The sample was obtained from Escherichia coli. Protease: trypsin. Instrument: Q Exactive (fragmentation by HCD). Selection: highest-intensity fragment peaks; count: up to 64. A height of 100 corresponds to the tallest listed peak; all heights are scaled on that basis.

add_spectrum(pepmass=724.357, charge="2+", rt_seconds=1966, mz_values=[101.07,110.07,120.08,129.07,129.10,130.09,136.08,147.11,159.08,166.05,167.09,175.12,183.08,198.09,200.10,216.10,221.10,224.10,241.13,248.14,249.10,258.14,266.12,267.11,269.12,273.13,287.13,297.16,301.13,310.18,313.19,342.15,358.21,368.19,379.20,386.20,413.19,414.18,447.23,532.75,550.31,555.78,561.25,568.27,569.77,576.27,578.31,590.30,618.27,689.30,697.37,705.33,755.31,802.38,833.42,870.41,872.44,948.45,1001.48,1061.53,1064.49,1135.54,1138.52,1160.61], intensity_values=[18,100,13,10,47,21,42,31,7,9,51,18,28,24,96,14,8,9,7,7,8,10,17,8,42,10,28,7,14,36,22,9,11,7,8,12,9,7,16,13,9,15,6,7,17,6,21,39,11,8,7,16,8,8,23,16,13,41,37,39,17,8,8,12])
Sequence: AQIAH[+57.0215]FFEHYK
Estimated probability: 90%
Modifications: carbamidomethylation on H5
Chemical formula: C69H94N18O17
Backbone bonds with an ion: 8 of 10
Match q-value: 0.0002
Measured neutral mass: 1446.699 Da
Residues whose order the peaks leave open: A1-Q2
Peak labels:
Q immonium: 101.07
H immonium: 110.07
F immonium: 120.08
y1-H2O: 129.10
y1-NH3: 130.09
Y immonium: 136.08
y1: 147.11
b2-NH3: 183.08
b2: 200.10
internal EH-H2O: 249.10
internal AH[+57.0215]: 266.12
internal EH: 267.11
internal HY-CO: 273.13
internal HY: 301.13
y2: 310.18
b3: 313.19
internal H[+57.0215]F: 342.15
internal AH[+57.0215]F: 413.19
internal FEH: 414.18
y3: 447.23
y7²⁺: 532.75
a5: 550.31
y8²⁺: 568.27
b9²⁺: 569.77
y4: 576.27
b5: 578.31
internal H[+57.0215]FFE: 618.27
y5-H2O: 705.33
y6: 870.41
b7: 872.44
b8: 1001.48
y7: 1064.49
y8: 1135.54